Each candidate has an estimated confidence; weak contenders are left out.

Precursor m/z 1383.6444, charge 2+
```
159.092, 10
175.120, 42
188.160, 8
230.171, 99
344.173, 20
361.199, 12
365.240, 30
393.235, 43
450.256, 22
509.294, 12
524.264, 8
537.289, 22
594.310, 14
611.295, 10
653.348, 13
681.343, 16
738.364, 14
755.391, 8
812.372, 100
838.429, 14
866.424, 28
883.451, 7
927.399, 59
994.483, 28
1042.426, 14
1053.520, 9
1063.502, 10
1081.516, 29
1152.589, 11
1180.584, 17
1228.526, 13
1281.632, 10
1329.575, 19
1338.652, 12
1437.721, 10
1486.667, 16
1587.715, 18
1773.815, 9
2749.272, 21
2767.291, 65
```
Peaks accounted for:
175.120 → y1
361.199 → y2
524.264 → y3
611.295 → y4
812.372 → y6
927.399 → y7
1042.426 → y8
1228.526 → y10
1329.575 → y11
393.235 → b1
450.256 → b2
537.289 → b3
594.310 → b4
681.343 → b5
738.364 → b6
866.424 → b7
994.483 → b8
1081.516 → b9
1180.584 → b10
1281.632 → b11
1338.652 → b12
1437.721 → b13
344.173 → y2-NH3
1063.502 → b9-H2O
365.240 → a1
509.294 → a3
653.348 → a5
838.429 → a7
1053.520 → a9
1152.589 → a10
159.092 → immonium W
230.171 → cleaved tag
Suggested sequence: (+229.16)-YGSGSGQQSVTGVTSVDDSNSYWR (0.99)
Modified residues: a TMT 6/10/11-plex tag on the N-terminus; Matched intensity: 84%; Species: Homo sapiens; Order not fixed by the main ion series: S15-V16, S19-N20

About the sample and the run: Sample origin: Homo sapiens. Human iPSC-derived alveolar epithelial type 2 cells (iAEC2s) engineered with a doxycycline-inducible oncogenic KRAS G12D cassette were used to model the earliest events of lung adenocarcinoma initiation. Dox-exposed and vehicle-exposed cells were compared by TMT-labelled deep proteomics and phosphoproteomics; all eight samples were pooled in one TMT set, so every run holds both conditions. Sample conditions: strain: iPSC line with NKX2-1 GFP and SFTPC tdTomato reporters; material: iPSC-derived alveolar epithelial type 2 cells; genotype: doxycycline-inducible KRAS G12D in AAVS1; extract: whole proteome; tmt mix: doxycycline vs vehicle. Digestion enzyme: trypsin. Acquisition instrument: Q Exactive HF-X. The peak lists were processed by MaxQuant, which moves fragments of known charge to their 1+ m/z.